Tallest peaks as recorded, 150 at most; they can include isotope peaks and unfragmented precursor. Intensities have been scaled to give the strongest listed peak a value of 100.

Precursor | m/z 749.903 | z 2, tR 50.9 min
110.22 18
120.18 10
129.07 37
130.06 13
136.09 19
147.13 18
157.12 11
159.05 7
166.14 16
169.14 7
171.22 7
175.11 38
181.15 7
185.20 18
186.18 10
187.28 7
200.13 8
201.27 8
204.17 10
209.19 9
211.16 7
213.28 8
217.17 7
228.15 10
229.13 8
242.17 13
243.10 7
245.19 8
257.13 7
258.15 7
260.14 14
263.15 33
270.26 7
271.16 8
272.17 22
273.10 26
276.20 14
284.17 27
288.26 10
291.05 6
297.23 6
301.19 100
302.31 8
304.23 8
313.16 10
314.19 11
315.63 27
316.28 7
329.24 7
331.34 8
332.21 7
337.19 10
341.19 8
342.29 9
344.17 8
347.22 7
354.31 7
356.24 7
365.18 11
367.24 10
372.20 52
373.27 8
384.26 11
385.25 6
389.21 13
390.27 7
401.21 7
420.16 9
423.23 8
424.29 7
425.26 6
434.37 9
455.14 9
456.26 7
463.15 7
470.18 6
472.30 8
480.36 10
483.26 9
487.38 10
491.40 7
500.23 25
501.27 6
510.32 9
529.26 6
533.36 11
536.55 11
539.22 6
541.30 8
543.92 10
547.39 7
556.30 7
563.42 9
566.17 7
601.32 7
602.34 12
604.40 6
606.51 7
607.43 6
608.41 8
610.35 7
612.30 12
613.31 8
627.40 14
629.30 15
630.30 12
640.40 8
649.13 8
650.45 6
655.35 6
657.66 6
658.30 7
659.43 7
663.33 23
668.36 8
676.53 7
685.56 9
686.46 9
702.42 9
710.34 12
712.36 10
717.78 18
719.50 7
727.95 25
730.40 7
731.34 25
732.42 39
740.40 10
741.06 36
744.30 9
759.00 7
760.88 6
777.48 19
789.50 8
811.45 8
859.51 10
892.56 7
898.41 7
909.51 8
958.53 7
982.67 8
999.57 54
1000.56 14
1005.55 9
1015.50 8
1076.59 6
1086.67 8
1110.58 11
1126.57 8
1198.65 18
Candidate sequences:
* YHAQPLSTNNILK (99%)
Elemental formula: C67H107N19O20
Matched intensity: 30%
Bond coverage: 10 of 12
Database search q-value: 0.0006
Precursor neutral mass: 1497.791 Da
Ion assignments: {"301.19": "b2", "999.57": "y9", "372.20": "b3", "129.07": "y1-H2O", "741.06": "precursor-H2O^2+", "273.10": "a2", "500.23": "b4", "147.13": "y1", "110.22": "H immonium", "1198.65": "y11", "260.14": "y2", "1000.56": "y9 isotope", "242.17": "y2-H2O", "710.34": "b6", "1110.58": "y10-NH3", "487.38": "y4", "702.42": "y6", "483.26": "b4-NH3", "472.30": "a4", "1126.57": "b10", "789.50": "y7", "344.17": "a3", "373.27": "y3", "356.24": "y3-NH3", "601.32": "y5", "898.41": "b8", "501.27": "b4 isotope"}

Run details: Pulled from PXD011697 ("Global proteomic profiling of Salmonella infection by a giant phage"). The sample: organism: Salmonella enterica serovar Typhimurium; material: cells; medium: M9CA medium with glucose. Enzyme used for proteolysis: trypsin. Analysis was carried out on Orbitrap Fusion Lumos. Fragment masses are of low resolution, good to about 0.5 m/z.